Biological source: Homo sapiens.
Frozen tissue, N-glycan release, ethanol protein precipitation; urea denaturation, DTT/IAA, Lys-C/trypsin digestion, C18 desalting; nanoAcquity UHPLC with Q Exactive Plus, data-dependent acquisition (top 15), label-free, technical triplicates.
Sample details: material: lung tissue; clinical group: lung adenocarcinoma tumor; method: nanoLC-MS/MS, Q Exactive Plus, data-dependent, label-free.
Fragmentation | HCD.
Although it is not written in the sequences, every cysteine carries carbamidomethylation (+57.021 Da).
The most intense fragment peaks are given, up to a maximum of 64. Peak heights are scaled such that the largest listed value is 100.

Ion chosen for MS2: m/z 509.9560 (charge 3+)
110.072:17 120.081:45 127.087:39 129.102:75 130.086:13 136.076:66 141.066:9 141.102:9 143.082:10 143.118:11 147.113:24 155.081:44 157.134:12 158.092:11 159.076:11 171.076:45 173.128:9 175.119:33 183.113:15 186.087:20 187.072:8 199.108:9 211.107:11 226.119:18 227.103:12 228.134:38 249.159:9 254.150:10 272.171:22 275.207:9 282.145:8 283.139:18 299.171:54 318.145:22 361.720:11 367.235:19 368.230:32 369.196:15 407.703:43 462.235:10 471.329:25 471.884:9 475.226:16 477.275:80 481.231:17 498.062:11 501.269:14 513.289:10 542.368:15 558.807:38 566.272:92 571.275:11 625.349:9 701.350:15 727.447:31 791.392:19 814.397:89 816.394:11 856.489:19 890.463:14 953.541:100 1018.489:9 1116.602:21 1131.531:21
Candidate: INALYPEGQAPVKK - 0.99
Mods: none
Formula: C70H114N18O20
Mass error: +0.3 ppm
Bond coverage: 10 of 13
Protein's organism: Homo sapiens
Neutral mass: 1526.846 Da
Residues the ladder does not order: I1-N2, G8-Q9, P11-V12
Fragment annotation: 147.11 = y1, 275.21 = y2, 471.33 = y4, 542.37 = y5, 727.45 = y7, 856.49 = y8, 953.54 = y9, 477.28 = y9(2+), 1116.60 = y10, 558.81 = y10(2+), 228.13 = b2, 299.17 = b3, 129.10 = y1-H2O, 130.09 = y1-NH3, 211.11 = b2-NH3, 282.15 = b3-NH3, 462.24 = int(NALY), 136.08 = immonium Y